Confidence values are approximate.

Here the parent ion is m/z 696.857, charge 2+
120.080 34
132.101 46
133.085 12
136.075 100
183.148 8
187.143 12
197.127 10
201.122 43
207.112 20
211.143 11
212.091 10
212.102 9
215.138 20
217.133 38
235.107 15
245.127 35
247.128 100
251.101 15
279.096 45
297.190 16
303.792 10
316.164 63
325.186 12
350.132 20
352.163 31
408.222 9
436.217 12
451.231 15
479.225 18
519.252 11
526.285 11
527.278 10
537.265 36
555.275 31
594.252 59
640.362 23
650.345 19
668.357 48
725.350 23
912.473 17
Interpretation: ITEGGPLPFAYDI, probability 0.99
Mods: none | Share of listed intensity explained: 83% | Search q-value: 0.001 | Neutral mass: 1391.699 Da | Residues the ladder does not order: I1-T2, E3-P6, P8-F9, A10-Y11
Peaks accounted for: 120.08 = imm F | 132.10 = y1 | 136.08 = imm Y | 183.15 = int. PL-CO | 187.14 = a2 | 197.13 = b2-H2O | 207.11 = int. AY-CO | 211.14 = int. PL | 212.10 = int. GGP | 215.14 = b2 | 217.13 = int. PF-CO | 235.11 = int. AY | 245.13 = int. PF | 247.13 = y2 | 251.10 = int. YD-CO | 279.10 = int. YD | 316.16 = int. PFA | 325.19 = int. GGPL | 350.13 = int. AYD | 479.23 = int. PFAY | 527.28 = a6 | 537.27 = b6-H2O | 555.28 = b6 | 594.25 = int. PFAYD | 640.36 = a7 | 650.35 = b7-H2O | 668.36 = b7 | 725.35 = y6 | 912.47 = b9

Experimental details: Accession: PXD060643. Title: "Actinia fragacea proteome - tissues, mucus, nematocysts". Sample species: Actinia fragacea. Recorded for this sample: extract: SDT buffer protein extract, trypsin digest. For digestion, trypsin was used. Acquired on Q Exactive HF.